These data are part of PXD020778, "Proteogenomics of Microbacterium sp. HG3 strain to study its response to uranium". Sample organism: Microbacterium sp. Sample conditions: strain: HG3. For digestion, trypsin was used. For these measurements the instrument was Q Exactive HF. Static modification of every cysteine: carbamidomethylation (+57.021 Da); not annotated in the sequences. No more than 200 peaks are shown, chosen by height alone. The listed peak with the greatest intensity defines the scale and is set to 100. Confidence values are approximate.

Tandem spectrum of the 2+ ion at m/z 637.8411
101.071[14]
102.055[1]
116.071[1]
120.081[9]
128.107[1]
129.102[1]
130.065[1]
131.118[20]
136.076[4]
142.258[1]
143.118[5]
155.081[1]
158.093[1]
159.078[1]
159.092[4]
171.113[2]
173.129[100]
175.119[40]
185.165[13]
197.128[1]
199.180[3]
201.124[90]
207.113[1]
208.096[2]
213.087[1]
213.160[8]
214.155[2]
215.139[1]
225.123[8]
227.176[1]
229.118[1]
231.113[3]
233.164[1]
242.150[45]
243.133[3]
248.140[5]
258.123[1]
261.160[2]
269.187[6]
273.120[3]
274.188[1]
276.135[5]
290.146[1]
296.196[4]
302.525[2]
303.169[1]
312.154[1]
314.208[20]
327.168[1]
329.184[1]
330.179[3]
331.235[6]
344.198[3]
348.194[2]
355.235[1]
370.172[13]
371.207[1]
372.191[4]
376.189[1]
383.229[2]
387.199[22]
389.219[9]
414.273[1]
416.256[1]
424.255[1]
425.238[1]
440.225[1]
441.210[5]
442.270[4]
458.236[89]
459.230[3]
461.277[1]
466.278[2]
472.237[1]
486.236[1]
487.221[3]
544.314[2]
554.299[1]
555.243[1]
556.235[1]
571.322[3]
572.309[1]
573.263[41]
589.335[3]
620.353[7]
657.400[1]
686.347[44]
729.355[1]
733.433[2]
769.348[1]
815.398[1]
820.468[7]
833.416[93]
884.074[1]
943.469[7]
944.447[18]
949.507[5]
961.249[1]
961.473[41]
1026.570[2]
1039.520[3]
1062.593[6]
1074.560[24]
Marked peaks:
173.129: a2
833.416: y7
201.124: b2
458.236: y4
242.150: internal LQ
686.347: y6
573.263: y5
961.473: y8
175.119: y1
1074.560: y9
387.199: y3
314.208: b3
944.447: y8-NH3
101.071: immonium Q
370.172: y3-NH3
120.081: immonium F
389.219: internal LQF
943.469: y8-H2O
441.210: y4-NH3
248.140: internal QF-CO
276.135: internal QF
442.270: b4
296.196: b3-H2O
571.322: b5-H2O
199.180: internal LL-CO
589.335: b5
273.120: y2-NH3
214.155: internal LQ-CO
261.160: internal FL
425.238: b4-NH3
424.255: b4-H2O
472.237: y8-H2O^2
556.235: y5-NH3
158.093: y1-NH3
213.087: internal PD
290.146: y2
815.398: y7-H2O
572.309: b5-NH3
227.176: internal LL
229.118: internal LD
233.164: internal FL-CO
414.273: a4
440.225: y4-H2O
355.235: internal LLQ
376.189: internal FLD
Possible sequences:
  SLLQFLDAPDR | 99%
Elemental formula: C57H91N15O18
Precursor error: +0.8 ppm
Share of listed intensity explained: 82%
Bond coverage: 9 of 10
Precursor neutral mass: 1273.668 Da
Stretches of unproven order: S1-L2